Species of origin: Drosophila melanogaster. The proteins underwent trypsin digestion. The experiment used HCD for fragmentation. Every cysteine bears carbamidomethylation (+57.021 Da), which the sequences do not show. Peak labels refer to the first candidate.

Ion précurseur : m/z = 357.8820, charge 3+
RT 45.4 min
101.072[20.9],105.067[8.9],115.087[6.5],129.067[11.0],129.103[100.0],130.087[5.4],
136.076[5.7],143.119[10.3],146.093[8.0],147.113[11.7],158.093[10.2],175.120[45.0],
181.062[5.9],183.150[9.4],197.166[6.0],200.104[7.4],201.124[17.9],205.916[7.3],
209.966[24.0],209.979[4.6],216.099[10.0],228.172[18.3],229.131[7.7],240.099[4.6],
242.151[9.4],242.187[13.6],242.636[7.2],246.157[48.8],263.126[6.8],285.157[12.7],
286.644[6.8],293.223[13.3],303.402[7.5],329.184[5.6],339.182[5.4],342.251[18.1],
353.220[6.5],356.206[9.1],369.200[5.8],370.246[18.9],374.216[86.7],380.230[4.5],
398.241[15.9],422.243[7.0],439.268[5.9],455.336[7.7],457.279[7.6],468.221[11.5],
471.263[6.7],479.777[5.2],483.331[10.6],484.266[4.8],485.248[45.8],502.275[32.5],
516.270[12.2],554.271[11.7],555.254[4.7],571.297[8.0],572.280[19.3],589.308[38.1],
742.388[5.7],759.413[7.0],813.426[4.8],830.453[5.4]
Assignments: 101.07: immonium Q, 129.07: int(AG), 158.09: y1-NH3, 175.12: y1, 200.10: int(QA), 201.12: int(IS), 216.10: int(SQ), 229.13: y2-NH3, 242.15: int(AGI), 242.19: b2, 246.16: y2, 286.64: y5-NH3 2+, 329.18: int(ISQ), 342.25: a4, 353.22: b4-NH3, 356.21: y3-H2O, 370.25: b4, 374.22: y3, 455.34: a5, 471.26: y9-NH3 2+, 479.78: y9 2+, 483.33: b5, 484.27: y4-H2O, 485.25: y4-NH3, 502.28: y4, 571.30: y5-H2O, 572.28: y5-NH3, 589.31: y5, 742.39: y7-NH3, 759.41: y7, 813.43: y8-NH3, 830.45: y8
Candidate sequences:
1) LKAGISQQAR, probability 99%
Mods: none | Elemental formula: C45H82N16O14 | Intensity explained: 60% | Bond coverage: 9 of 9 | From protein: Coiled-coil-helix-coiled-coil-helix domain containing 3 (Chchd3, Q9VA18) | Residues whose order the peaks leave open: none